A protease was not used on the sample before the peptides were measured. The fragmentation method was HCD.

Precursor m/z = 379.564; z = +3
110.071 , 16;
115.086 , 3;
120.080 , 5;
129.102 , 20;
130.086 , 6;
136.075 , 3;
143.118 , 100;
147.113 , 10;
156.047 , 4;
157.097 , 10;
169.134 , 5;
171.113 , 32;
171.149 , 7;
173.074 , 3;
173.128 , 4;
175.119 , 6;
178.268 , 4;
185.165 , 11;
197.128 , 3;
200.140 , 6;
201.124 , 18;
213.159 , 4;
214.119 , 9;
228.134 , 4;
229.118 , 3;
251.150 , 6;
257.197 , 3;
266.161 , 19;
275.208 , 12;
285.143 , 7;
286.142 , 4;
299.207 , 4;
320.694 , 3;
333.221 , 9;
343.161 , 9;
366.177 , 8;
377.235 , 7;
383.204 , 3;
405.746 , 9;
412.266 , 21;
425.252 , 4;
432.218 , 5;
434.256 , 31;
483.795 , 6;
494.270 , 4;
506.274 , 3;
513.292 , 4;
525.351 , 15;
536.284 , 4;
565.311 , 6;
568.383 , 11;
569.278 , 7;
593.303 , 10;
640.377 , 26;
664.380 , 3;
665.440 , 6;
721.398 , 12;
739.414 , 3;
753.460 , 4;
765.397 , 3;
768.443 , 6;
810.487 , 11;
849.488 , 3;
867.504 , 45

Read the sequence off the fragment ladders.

The uncharged mass of the precursor at m/z 379.564 (3+) is 1135.670 Da.

Reading the y ions from the C-terminus, with water plus a proton (19.018) as the start:
y1 147.113: +128.095 = K
y2 275.208: +128.095 = K
y3 412.266: +137.058 = H
y4 525.351: +113.085 = L/I
y5 640.377: +115.026 = D
y6 753.460: +113.083 = L/I
y7 810.487: +57.027 = G
y8 867.504: +57.017 = G
From the final y ion to the whole peptide (MH+): 269.17 = maybe L/I + R; order not shown

The steps fix (269.17 Da)GGLDLHKK, where a mass stands for residues that they leave open. Leu and Ile weigh the same, so both are written L.

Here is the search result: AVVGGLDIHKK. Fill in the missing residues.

269.17 Da is AVV, whose residues add up to 269.174.
Total: 1135.671 Da calculated, 1135.670 Da from the precursor.

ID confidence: 99%
Fragment annotation:
mz,ion
143.118,a2
867.504,y8
171.113,b2
434.256,y8++
640.377,y5
412.266,y3
129.102,y1-H2O
266.161,HK internal
201.124,LD-CO internal
110.071,imm. H
525.351,y4
275.208,y2
810.487,y7
157.097,VG internal
147.113,y1
343.161,GGLD internal
405.746,y7++
214.119,VGG internal
366.177,DIH internal
377.235,y6++
251.150,IH internal
130.086,y1-NH3
483.795,y9++
753.460,y6
228.134,GGL internal
425.252,y8-H2O++
494.270,DIHK internal
286.142,GLD internal
849.488,y8-H2O
229.118,LD internal
320.694,y5++
257.197,y2-H2O